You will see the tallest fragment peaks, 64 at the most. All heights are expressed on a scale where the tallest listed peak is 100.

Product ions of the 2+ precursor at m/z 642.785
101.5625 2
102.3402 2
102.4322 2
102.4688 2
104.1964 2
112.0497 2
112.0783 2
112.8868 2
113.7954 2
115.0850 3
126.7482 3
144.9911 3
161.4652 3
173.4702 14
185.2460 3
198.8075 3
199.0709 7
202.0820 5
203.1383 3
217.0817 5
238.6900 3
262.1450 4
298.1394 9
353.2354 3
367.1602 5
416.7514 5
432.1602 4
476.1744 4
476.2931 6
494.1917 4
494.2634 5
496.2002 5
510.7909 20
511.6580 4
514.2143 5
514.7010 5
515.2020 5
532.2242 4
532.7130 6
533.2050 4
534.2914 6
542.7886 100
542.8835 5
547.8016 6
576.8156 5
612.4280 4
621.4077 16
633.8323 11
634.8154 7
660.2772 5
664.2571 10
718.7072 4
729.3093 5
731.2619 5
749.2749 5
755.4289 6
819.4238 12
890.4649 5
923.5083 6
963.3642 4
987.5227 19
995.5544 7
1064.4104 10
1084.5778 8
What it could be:
1) ESVSEQSSM[+15.9949]TAL, moderate
Ion assignments:
199.0709 b2-H2O
203.1383 y2
217.0817 b2
298.1394 b3-H2O
514.2143 b5-H2O
532.2242 b5
660.2772 b6
729.3093 b7-H2O
963.3642 b9-H2O
1064.4104 b10-H2O

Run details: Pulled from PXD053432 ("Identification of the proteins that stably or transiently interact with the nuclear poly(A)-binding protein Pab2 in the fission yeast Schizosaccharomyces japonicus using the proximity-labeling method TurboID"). Material from Schizosaccharomyces japonicus was analysed. Experimental condition: material: vegetative cells; genotype: parental strain (untagged); treatment: no bait (parental control); extract: streptavidin enrichment of biotinylated proteins. The sample was digested using trypsin. Run on Orbitrap Fusion, fragmented with HCD.